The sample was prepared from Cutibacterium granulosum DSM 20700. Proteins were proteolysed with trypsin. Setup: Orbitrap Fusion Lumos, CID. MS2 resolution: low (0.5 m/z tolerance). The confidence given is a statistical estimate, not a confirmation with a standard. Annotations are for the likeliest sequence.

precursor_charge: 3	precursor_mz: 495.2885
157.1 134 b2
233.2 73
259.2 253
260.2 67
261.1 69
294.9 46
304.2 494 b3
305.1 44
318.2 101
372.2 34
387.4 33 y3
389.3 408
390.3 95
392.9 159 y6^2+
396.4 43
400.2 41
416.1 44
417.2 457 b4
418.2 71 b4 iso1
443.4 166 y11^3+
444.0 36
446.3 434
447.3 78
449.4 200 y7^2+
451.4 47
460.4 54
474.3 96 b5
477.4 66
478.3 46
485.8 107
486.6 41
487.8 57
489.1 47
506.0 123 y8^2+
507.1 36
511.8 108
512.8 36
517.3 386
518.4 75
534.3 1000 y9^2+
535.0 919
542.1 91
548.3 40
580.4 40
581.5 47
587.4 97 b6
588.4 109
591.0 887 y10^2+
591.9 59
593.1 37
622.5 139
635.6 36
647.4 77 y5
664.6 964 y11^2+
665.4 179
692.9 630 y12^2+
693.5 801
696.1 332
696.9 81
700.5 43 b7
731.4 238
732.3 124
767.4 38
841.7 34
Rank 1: VGFLGLLHMEIVR
Probability: 0.99
Other contenders: none close
Modified residues: none; Elemental formula: C69H114N18O16S; Mass error: +3.8 ppm; Bond coverage: 9 of 12; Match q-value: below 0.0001; Protein match: Elongation factor 4 (lepA, U1FA64); Organism: Cutibacterium granulosum; Neutral mass: 1482.844 Da; Order taken from the database: M9-E10, I11-R13